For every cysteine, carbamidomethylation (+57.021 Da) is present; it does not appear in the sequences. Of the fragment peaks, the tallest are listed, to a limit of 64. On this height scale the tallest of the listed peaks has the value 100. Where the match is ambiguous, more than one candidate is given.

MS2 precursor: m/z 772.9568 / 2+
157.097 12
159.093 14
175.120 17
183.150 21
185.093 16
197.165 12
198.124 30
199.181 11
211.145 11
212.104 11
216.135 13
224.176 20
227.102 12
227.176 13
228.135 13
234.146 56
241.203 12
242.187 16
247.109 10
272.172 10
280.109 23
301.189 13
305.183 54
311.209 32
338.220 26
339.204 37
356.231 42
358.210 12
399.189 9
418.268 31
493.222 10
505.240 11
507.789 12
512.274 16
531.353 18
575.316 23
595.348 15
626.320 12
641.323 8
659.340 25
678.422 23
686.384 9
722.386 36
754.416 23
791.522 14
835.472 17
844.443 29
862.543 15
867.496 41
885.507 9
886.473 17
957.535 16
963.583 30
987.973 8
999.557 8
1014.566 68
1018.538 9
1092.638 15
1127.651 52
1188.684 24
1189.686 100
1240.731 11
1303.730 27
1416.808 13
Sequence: KLNPETALFIIASK
Confidence: 0.99
Alternatives: none found
Elemental formula: C72H121N17O20
Monoisotopic mass: 1543.8974 Da
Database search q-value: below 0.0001
Protein: Glucose-6-phosphate isomerase (778462, Q2F5I6)
Observed mass: 1543.899 Da
Order taken from the database: S13-K14
Assignments:
mz,ion
234.146,y2 +SK
305.183,y3 +A
418.268,y4 +I
531.353,y5 +I
678.422,y6 +F
862.543,y8 +AL
963.583,y9 +T
1092.638,y10 +E
1189.686,y11 +P
595.348,y11++
1303.730,y12 +N
1416.808,y13 +L
242.187,b2 +KL
356.231,b3 +N
754.416,b7
867.496,b8 +L
1014.566,b9 +F
507.789,b9++
1127.651,b10 +I
1240.731,b11 +I
216.135,y2-H2O
224.176,b2-H2O
338.220,b3-H2O
339.204,b3-NH3
199.181,int. II-CO
212.104,int. NP
227.102,int. PE
227.176,int. II
228.135,int. LN
399.189,int. PETA
512.274,int. PETAL
659.340,int. PETALF
Apparently also in the isolation window: KFNDPIEINLKENSNDEQQLFGELTR (4+), giving y1 175.120, b4 505.240, y5 575.316, y6 722.386, y7 835.472

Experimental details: The sample analysed here came from Bombyx mori. Conditions of this sample: material: whole animal; time: pupa, day 3 post-pupation; stage: pupa. Digestion enzyme: trypsin. Mass spectrometer: Orbitrap Exploris 480. Fragmentation method: HCD.